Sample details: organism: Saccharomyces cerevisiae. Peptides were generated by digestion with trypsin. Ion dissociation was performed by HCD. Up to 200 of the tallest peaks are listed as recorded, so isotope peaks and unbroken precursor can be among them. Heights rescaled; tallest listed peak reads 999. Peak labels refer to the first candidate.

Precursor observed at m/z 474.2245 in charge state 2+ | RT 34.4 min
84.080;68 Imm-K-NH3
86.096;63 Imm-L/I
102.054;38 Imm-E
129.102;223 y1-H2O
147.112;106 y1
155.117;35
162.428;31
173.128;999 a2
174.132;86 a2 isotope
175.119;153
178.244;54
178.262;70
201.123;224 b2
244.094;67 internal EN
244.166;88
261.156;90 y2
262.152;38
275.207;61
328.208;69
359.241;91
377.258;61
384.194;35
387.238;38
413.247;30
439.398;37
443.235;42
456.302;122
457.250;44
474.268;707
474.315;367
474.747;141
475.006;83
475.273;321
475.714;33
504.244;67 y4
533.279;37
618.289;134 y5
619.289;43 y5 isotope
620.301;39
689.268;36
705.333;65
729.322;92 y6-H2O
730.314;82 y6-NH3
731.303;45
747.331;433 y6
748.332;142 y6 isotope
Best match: SLENNENK (0.99)
Modifications: none
Formula: C37H62N12O17
Theoretical neutral mass: 946.4356 Da
Mass error: -1.2 ppm
Stretches of unproven order: S1-L2, N5-E6